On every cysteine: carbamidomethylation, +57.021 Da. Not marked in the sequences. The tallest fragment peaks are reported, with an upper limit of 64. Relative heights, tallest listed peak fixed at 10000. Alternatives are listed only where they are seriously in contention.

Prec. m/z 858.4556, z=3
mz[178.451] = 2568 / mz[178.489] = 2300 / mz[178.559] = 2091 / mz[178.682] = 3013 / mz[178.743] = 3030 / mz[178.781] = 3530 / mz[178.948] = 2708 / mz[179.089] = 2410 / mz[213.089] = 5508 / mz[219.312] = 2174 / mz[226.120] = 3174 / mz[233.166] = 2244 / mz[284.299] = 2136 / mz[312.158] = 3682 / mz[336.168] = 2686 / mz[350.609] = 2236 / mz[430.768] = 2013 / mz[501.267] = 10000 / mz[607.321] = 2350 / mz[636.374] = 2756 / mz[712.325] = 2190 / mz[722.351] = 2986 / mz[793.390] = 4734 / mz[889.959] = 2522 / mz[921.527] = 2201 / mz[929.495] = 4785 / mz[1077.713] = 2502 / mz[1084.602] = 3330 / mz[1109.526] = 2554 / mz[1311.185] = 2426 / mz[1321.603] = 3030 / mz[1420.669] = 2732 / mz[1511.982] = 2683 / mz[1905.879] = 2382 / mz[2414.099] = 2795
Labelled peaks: {"y6": 636.374, "b3": 336.168, "b6": 607.321, "b7": 722.351, "b8": 793.390, "b11": 1109.526, "b13": 1321.603, "b14": 1420.669, "internal-PDV": 312.158}
Likeliest peptide: (fo)-GIHSAIDASQTPDVVFASILAAFSK
Posterior probability: 35%
Neutral mass: 2572.345 Da

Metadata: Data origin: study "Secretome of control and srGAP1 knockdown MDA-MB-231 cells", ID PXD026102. The analysed material came from Homo sapiens. The enzyme used for digestion was trypsin. Run on Q Exactive HF.